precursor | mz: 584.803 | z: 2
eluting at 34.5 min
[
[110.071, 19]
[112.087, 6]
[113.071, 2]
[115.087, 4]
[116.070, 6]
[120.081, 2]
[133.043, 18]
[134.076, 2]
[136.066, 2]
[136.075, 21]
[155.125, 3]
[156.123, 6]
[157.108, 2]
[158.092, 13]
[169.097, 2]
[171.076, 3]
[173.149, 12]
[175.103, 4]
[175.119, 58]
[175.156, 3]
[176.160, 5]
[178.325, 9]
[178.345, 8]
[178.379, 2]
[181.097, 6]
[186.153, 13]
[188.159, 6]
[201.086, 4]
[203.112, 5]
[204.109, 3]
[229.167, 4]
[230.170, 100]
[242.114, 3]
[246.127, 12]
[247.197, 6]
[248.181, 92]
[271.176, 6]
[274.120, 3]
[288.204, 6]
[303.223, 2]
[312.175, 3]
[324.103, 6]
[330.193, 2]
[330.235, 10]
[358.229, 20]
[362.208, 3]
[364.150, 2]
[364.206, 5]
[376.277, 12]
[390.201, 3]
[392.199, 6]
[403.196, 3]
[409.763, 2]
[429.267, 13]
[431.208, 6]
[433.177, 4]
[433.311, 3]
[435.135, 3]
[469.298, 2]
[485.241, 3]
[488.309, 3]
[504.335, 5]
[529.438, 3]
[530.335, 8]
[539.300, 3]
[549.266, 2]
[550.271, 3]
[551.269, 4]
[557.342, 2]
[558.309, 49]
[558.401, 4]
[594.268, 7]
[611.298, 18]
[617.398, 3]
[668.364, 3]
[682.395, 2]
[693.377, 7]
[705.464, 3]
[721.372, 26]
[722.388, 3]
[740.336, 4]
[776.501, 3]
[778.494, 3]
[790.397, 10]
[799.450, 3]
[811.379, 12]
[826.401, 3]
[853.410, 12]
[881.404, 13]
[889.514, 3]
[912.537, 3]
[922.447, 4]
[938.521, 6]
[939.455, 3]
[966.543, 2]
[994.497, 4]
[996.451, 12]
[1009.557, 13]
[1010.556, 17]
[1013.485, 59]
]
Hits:
1. (tmt)-QAEYC(cam)IR	confident
Mods: a TMT 6/10/11-plex tag on the N-terminus and carbamidomethylation on C5 | Chemical formula: C47[13C]4H82N13[15N]O15S | Monoisotopic mass: 1167.5909 Da | Matched intensity: 46% | Cleavages seen: 6 of 6 | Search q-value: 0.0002 | Observed mass: 1167.591 Da | Residues the ladder does not order: none
Peak labels:
- y1 +R, 175.119
- y2 +I, 288.204
- y4 +YC(cam), 611.298
- y5 +E, 740.336
- y6 +A, 811.379
- b1 +(tmt)-Q, 358.229
- b2 +A, 429.267
- b3 +E, 558.309
- b4 +Y, 721.372
- b5 +C(cam), 881.404
- b6 +I, 994.497
- y1-H2O, 157.108
- y1-NH3, 158.092
- y2-NH3, 271.176
- y3-NH3, 431.208
- y4-NH3, 594.268
- a1, 330.235
- a4, 693.377
- a5, 853.410
- AEY internal, 364.150
- imm R-NH3, 112.087
- imm C(cam), 133.043
- imm Y, 136.075
- tag ion, 230.170

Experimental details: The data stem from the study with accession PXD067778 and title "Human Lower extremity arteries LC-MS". The sample originates from Homo sapiens. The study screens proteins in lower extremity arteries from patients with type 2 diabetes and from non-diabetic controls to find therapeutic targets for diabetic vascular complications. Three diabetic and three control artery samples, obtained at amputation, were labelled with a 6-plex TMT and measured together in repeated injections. Sample details: material: lower extremity artery. Enzyme: trypsin. Fragment spectra were generated by HCD and measured on TripleTOF 5600.